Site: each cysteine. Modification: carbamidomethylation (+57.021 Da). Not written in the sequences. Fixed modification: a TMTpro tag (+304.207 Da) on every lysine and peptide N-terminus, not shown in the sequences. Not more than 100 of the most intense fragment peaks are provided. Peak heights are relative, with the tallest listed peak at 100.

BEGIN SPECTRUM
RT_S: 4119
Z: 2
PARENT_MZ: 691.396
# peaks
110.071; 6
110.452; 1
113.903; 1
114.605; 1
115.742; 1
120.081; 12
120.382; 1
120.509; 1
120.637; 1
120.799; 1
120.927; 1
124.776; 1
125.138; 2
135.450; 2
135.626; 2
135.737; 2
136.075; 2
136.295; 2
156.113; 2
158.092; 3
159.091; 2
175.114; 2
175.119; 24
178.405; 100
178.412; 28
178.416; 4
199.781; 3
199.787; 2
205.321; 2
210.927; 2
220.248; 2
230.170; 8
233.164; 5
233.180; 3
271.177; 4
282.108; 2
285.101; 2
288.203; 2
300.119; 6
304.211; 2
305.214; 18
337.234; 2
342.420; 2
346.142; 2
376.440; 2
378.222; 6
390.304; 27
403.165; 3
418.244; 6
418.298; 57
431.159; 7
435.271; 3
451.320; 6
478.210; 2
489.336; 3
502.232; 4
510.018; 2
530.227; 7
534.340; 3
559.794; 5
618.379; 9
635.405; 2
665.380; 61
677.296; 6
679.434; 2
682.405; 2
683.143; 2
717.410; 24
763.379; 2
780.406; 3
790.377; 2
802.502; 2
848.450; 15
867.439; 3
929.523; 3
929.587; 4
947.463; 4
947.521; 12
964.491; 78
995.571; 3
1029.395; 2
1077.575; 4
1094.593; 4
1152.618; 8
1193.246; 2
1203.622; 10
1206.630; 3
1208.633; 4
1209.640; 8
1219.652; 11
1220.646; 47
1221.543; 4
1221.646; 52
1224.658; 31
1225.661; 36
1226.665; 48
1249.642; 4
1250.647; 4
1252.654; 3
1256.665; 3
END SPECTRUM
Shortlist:
- IPSDMVFLR | 99%
Modifications: only the fixed ones | Chemical formula: C57[13C]7H105N13[15N]2O16S | Calculated monoisotopic mass: 1380.7760 Da | Intensity explained: 42% | Bond coverage: 8 of 8 | Organism: Homo sapiens
Labelled peaks: imm. F at 120.081; y1-17 at 158.092; y1 at 175.119; y2-17 at 271.177; internal PSD-18 at 282.108; y2 at 288.203; internal PSD at 300.119; cleaved tag at 305.214; internal DMV at 346.142; a1 at 390.304; y3-17 at 418.244; b1 at 418.298; internal PSDM at 431.159; y3 at 435.271; internal PSDMV at 530.227; y4 at 534.340; y5 at 665.380; internal PSDMVF at 677.296; b4 at 717.410; y6-17 at 763.379; y6 at 780.406; b5 at 848.450; y7 at 867.439; y8-17 at 947.463; b6 at 947.521; y8 at 964.491; b7 at 1094.593

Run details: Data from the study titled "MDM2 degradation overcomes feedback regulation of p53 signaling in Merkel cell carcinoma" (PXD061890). Sample: Homo sapiens. The proteins had been digested by trypsin. Mass spectrometer: Orbitrap Fusion Lumos. Fragmentation method: HCD.